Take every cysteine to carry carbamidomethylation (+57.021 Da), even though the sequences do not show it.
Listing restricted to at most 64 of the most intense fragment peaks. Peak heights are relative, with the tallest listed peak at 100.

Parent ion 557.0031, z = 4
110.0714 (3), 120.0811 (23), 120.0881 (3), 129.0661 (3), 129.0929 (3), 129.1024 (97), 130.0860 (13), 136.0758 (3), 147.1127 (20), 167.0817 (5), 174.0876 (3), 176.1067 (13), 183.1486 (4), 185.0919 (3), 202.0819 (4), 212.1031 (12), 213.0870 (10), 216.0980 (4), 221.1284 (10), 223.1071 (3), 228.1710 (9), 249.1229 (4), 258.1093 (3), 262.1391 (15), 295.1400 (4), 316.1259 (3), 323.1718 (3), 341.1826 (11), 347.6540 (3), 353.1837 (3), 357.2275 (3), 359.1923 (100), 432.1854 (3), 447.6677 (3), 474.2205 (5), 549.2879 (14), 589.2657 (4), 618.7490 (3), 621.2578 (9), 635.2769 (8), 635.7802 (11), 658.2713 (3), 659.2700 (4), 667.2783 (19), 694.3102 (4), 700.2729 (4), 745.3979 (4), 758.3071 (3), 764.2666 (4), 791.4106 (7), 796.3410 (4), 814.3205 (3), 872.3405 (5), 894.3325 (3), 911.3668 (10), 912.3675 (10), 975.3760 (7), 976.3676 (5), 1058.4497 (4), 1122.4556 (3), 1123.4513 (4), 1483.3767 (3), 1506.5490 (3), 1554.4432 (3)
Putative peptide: VKFTNSNTPNSYNHM[Oxidation]DPDK (confidence 99%)
Theoretical neutral mass: 2223.9855 Da
Share of listed intensity explained: 73%
Bonds covered: 11 of 18
Protein: Torsin-1A-interacting protein 1 (TOR1AIP1, Q5JTV8)
Organism: Homo sapiens
Peak identities: y1 (147.11), y2 (262.14), y3 (359.19), y4 (474.22), y5 (621.26), y6 (758.31), y9 (1122.46), y10++ (618.75), y11++ (667.28), b2 (228.17), b7 (791.41), y1-H2O (129.10), y1-NH3 (130.09), y3-H2O (341.18), y9-CH4SO (1058.45), y11-CH4SO++ (635.28), y11-H2O++ (658.27), b3-H2O (357.23), int(NS-CO) (174.09), int(DP-CO) (185.09), int(NS) (202.08), int(PN) (212.10), int(DP) (213.09), int(TN) (216.10), int(FT-CO) (221.13), int(FT) (249.12), int(NSN) (316.13), H immonium (110.07), F immonium (120.08), Y immonium (136.08), y11-CH4SO++ iso1 (635.78)

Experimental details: This one is from Homo sapiens. The digesting enzyme was trypsin. Fragmentation used: HCD.